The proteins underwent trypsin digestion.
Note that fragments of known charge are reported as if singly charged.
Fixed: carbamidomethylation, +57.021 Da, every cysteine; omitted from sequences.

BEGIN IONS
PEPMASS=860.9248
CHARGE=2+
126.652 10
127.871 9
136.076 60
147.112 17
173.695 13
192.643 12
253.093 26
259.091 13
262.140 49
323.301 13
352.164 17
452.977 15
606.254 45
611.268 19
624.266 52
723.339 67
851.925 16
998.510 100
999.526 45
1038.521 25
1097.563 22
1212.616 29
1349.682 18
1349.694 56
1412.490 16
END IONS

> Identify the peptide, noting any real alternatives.
EELHDVPLYYTVDK
Match confidence: confident, 99%
Other possibilities: none found

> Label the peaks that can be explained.
  998.510 y8
  723.339 b6
  136.076 imm(Y)
  624.266 b5
  262.140 y2
  606.254 b5-H2O
  1212.616 y10
  253.093 internal HD
  1349.682 y11
  147.112 y1
  352.164 internal HDV
  851.925 precursor-H2O(2+)
  259.091 b2

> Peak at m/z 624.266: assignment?
The signal at m/z 624.266 corresponds to b5, namely the first 5 residues (EELHD), charge 1+.

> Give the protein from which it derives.
tRNA (guanine(26)-N(2))-dimethyltransferase (LOC113493799, A0A7E5VH22, Trichoplusia ni), residues 388 to 401.